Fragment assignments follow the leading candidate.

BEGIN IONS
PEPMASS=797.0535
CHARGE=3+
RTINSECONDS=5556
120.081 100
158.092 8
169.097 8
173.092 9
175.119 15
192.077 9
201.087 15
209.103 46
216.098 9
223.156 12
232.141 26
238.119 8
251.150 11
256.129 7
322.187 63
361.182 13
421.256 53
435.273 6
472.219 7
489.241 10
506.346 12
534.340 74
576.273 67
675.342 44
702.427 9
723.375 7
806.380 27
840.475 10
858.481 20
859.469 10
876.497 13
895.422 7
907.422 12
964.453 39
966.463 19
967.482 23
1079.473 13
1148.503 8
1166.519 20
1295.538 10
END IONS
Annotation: 120.081 F immonium, 534.340 b5, 576.273 y5, 322.187 b3, 421.256 b4, 209.103 b2, 675.342 y6, 964.453 y9, 806.380 y7, 232.141 y2, 1166.519 y11, 858.481 b9-H2O, 201.087 AE internal, 175.119 y1, 876.497 b9, 361.182 y3, 1079.473 y10, 907.422 y8, 223.156 HL-CO internal, 506.346 a5, 251.150 HL internal, 489.241 y4, 1295.538 y12, 702.427 b7, 216.098 SQ internal, 173.092 AE-CO internal, 169.097 PA internal, 1148.503 y11-H2O, 238.119 PAS-H2O internal, 158.092 y1-NH3, 472.219 y4-NH3, 256.129 PAS internal
Best candidate: AHLVLPASSFAESDGTMVSQEGR
Conf.: confident, 99%
PTMs: none
Backbone bonds with an ion: 18 of 22
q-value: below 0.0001
Protein's organism: Proteus mirabilis
Measured neutral mass: 2388.139 Da
Stretches of unproven order: A1-H2, P6-A7, F10-A11

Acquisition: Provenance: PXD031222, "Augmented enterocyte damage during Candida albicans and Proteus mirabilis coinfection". Organisms in this study: Candida albicans and Proteus mirabilis HI4320. Sample conditions: strain: HI4320; medium: KBM cell culture medium; treatment: none (unconditioned medium); time: 5 h. The peptides come from proteins digested with trypsin. Instrument: Q Exactive HF.